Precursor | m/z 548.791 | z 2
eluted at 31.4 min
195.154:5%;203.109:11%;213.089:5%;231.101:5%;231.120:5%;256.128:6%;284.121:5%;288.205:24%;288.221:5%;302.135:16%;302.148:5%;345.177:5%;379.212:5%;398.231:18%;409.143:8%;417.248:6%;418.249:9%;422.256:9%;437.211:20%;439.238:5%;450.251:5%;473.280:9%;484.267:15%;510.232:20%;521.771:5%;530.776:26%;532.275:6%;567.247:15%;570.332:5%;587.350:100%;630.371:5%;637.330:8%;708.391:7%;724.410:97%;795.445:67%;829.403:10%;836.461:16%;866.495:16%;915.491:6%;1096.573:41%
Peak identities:
| m/z | ion |
|---|---|
| 288.205 | y2 +LR |
| 417.248 | y3 +E |
| 587.350 | y5 +GL |
| 724.410 | y6 +H |
| 795.445 | y7 +A |
| 398.231 | y7^2+ |
| 866.495 | y8 +A |
| 484.267 | y9^2+ +T |
| 231.101 | b2 +[Formyl]-TT |
| 302.135 | b3 +A |
| 510.232 | b5 +AH |
| 567.247 | b6 +G |
| 570.332 | y5-NH3 |
| 213.089 | b2-H2O |
| 284.121 | b3-H2O |
| 1096.573 | p |
| 379.212 | int. AHGL |
Proposed peptides:
1. [Formyl]-TTAAHGLELR (90%)
Mods: formylation on the N-terminus; Elemental formula: C46H77N15O16; Intensity explained: 70%; Cleavages seen: 8 of 9; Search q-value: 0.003; Measured neutral mass: 1095.567 Da

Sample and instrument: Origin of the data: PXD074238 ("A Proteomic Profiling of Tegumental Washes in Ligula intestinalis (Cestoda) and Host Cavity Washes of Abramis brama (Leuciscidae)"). Conditions of this sample: extract: PBS wash with protease inhibitors. The protease here was trypsin. What were the spectra measured on? timsTOF Pro.